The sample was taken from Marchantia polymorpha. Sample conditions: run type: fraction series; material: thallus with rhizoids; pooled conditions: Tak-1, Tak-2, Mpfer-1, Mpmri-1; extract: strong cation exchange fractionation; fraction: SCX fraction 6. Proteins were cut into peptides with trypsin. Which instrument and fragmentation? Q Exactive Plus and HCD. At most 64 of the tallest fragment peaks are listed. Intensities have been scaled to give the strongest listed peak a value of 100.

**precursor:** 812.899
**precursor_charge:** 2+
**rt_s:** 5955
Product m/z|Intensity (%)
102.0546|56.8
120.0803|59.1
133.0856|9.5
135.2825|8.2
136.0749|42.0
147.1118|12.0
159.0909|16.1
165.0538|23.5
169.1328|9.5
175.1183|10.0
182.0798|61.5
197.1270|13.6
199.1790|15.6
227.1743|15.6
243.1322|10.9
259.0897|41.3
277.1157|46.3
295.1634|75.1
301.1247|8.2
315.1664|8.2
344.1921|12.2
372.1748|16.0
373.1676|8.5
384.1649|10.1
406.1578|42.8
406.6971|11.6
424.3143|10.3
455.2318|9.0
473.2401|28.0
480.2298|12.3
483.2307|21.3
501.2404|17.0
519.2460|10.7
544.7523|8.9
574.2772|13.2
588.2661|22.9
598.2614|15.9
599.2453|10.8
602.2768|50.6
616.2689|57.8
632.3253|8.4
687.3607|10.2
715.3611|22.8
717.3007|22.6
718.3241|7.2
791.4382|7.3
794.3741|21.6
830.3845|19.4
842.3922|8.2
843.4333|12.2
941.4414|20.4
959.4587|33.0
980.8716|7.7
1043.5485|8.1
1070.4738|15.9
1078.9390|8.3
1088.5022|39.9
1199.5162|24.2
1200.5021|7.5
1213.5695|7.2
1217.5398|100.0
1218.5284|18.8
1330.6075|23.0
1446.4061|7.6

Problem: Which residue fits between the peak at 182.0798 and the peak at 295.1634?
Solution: Peak-to-peak difference 113.0836; matches leucine or isoleucine (L/I), residue mass 113.0841.

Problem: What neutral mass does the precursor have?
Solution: Applying (m/z − 1.00728) × 2 yields 1623.783 Da.

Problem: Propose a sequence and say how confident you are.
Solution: WGGTVDPVFEELLY
Confidence: 0.98
Not ruled out: none close

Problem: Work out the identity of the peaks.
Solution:
182.0798	y1
295.1634	y2
301.1247	b3
501.2404	b5
616.2689	b6
959.4587	b9
1088.5022	b10
1217.5398	b11
1330.6075	b12
384.1649	b4-H2O
483.2307	b5-H2O
598.2614	b6-H2O
794.3741	b8-H2O
941.4414	b9-H2O
1070.4738	b10-H2O
1199.5162	b11-H2O
169.1328	PV-CO internal
197.1270	PV internal
199.1790	LL-CO internal
227.1743	LL internal
243.1322	EL internal
259.0897	EE internal
277.1157	FE internal
315.1664	GGTV internal
344.1921	PVF internal
372.1748	EEL internal
373.1676	GTVD internal
406.1578	FEE internal
473.2401	PVFE internal
602.2768	PVFEE internal
715.3611	PVFEEL internal
102.0546	immonium E
120.0803	immonium F
136.0749	immonium Y
159.0909	immonium W

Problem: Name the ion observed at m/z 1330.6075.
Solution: What appears at m/z 1330.6075 is b12, namely the first 12 residues (WGGTVDPVFEEL), charge 1+.

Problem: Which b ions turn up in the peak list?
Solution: b3, b5, b6, b9, b10, b11 and b12.

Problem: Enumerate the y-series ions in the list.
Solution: y1 and y2.